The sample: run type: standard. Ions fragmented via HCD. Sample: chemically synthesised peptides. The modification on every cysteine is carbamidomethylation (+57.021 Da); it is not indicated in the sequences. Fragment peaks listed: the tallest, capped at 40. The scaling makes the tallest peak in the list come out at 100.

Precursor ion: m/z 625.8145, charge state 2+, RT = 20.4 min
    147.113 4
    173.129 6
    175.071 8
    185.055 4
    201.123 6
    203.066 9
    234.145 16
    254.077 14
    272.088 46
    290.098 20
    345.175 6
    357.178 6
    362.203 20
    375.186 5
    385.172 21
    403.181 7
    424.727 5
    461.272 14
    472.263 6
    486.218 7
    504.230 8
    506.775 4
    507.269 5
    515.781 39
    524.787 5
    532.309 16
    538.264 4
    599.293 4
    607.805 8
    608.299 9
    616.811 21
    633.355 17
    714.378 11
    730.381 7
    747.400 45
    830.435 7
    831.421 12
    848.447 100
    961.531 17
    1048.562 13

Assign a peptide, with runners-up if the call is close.
DSSLTNTAVQSK, very strong, 99%

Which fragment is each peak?
y8 at 848.447, b3-H2O at 272.088, y7 at 747.400, y10-H2O 2+ at 515.781, b4-H2O at 385.172, precursor-H2O 2+ at 616.811, y3 at 362.203, b3 at 290.098, y6 at 633.355, y9 at 961.531, y2 at 234.145, y5 at 532.309, y4 at 461.272, y10 at 1048.562, y8-NH3 at 831.421, b2 at 203.066, a2 at 175.071, b5 at 504.230, b4 at 403.181, b5-H2O at 486.218, y8-H2O at 830.435, internal SL at 201.123, y9-H2O 2+ at 472.263, internal SL-CO at 173.129, y3-NH3 at 345.175, a4 at 375.186, y10 2+ at 524.787, y8 2+ at 424.727, y1 at 147.113, b2-H2O at 185.055

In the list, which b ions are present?
b2, b3, b4 and b5.